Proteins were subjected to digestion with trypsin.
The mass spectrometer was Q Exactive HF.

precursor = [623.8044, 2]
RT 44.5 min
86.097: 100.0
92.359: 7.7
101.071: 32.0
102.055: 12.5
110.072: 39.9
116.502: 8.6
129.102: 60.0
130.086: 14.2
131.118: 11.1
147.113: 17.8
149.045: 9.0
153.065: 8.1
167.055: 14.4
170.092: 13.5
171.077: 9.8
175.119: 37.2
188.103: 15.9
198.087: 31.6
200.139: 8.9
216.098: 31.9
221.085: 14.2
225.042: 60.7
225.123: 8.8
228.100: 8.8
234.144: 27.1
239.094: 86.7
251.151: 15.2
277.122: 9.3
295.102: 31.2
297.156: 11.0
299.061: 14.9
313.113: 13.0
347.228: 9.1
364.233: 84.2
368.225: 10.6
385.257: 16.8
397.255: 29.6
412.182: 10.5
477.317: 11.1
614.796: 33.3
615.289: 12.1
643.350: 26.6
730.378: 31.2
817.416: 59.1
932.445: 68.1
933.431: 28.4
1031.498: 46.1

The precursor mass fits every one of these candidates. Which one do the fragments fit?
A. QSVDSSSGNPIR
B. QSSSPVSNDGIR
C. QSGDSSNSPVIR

The peptide is QSVDSSSGNPIR (A). Matched fragment ions of the b and y series: 8 for A, 3 for B and 3 for C.

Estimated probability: 0.99
Matched peaks: 86.097 (imm L/I); 932.445 (y9); 817.416 (y8); 1031.498 (y10); 175.119 (y1); 614.796 (precursor-18^2); 101.071 (a1); 216.098 (b2); 198.087 (b2-18); 730.378 (y7); 643.350 (y6); 385.257 (y3); 188.103 (a2); 615.289 (precursor-17^2); 297.156 (b3-18); 368.225 (y3-17); 412.182 (b4-18)